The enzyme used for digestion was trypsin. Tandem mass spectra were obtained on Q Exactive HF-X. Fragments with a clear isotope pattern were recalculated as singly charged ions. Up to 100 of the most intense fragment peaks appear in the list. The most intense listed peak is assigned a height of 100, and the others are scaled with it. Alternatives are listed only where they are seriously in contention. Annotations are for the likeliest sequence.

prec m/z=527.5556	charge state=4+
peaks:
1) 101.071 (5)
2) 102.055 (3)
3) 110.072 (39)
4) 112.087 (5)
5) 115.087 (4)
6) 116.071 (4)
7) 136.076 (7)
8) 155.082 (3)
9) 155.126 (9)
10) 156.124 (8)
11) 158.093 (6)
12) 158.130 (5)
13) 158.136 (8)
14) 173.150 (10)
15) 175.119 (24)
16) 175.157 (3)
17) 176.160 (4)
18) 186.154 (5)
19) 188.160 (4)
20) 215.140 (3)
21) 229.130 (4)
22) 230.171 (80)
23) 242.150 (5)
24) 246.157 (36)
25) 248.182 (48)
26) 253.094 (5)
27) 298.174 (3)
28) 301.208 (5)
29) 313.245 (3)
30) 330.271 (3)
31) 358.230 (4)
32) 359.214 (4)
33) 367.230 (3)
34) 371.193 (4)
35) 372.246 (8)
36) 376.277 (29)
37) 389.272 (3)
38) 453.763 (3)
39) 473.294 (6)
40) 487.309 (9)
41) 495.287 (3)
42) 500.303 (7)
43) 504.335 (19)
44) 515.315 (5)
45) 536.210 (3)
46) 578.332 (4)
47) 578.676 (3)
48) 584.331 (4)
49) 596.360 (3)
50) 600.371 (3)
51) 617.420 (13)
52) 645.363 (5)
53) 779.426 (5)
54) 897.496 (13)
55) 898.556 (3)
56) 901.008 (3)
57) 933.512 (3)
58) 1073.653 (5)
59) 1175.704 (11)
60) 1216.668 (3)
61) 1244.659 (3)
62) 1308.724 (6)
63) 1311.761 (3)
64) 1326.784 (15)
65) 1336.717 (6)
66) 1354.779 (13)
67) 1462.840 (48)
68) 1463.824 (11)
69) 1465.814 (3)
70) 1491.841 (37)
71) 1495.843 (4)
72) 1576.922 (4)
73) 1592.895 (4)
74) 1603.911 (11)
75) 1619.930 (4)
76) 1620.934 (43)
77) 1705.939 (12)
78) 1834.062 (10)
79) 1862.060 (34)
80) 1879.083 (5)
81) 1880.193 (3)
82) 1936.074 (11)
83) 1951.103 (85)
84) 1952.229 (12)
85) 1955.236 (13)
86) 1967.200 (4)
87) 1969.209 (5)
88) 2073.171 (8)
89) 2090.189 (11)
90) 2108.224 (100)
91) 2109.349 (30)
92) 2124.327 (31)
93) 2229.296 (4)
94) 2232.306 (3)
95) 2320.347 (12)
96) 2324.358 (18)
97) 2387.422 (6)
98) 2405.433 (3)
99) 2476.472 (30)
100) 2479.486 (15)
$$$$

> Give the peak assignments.
y1 175.119
y2 246.157
y7 1073.653
y9 1311.761
y11 1495.843
y12 1592.895
b1 359.214
b2 515.315
b6 933.512
b10 1619.930
b12 1862.060
y1-NH3 158.093
y2-NH3 229.130
b3-NH3(2+) 298.174
b5-NH3 779.426
a12 1834.062
imm E 102.055
imm H 110.072
imm R-NH3 112.087
intact tag 230.171

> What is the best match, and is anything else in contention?
1) [TMT6plex]-ERPPSHTLK[TMT6plex]DIEAR	confident